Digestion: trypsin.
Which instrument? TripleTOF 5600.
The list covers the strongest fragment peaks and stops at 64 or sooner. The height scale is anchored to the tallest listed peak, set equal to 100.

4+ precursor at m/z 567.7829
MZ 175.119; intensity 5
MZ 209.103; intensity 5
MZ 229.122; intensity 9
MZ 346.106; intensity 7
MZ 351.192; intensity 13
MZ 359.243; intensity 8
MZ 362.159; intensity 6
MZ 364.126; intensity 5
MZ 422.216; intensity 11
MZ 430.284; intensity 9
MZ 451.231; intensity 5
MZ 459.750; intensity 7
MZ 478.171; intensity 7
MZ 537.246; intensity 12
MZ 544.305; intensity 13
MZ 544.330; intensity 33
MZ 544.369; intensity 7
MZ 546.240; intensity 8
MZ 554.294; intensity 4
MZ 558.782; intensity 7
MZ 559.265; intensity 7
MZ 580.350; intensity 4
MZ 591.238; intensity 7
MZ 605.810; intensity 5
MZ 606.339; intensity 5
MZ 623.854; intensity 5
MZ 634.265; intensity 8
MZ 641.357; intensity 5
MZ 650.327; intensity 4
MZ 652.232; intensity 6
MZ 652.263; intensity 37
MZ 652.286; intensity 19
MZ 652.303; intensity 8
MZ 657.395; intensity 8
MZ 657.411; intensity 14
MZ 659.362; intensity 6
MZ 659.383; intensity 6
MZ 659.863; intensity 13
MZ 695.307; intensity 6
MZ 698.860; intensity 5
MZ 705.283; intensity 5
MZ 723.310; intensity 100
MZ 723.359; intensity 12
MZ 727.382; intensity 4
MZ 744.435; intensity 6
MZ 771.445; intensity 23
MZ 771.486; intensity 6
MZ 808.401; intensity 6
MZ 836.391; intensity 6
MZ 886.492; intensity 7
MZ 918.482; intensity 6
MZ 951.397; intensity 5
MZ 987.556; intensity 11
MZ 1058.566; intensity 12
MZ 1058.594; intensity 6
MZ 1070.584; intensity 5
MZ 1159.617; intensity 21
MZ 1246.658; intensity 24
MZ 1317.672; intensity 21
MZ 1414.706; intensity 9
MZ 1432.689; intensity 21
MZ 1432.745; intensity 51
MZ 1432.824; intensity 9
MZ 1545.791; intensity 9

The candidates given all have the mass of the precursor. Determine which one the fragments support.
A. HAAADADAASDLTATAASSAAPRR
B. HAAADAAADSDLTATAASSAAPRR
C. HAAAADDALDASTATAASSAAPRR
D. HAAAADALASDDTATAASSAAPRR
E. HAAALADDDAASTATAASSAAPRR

HAAAADDALDASTATAASSAAPRR, listed as C. Compare the matched b and y ions: 13 for A, 10 for B, 20 for C, 11 for D and 13 for E.

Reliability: 0.99
Fragment annotation: 175.119 y1 | 209.103 b2 | 229.122 int. LD | 362.159 b8++ | 422.216 b5 | 537.246 b6 | 546.240 b12-H2O++ | 634.265 b7-H2O | 650.327 y14-H2O++ | 652.263 b7 | 657.395 y6 | 659.362 y14++ | 695.307 a8 | 705.283 b8-H2O | 723.310 b8 | 727.382 y7-NH3 | 744.435 y7 | 808.401 a9 | 836.391 b9 | 886.492 y9 | 951.397 b10 | 987.556 y10 | 1058.566 y11 | 1159.617 y12 | 1246.658 y13 | 1317.672 y14 | 1414.706 y15-H2O | 1432.689 y15 | 1545.791 y16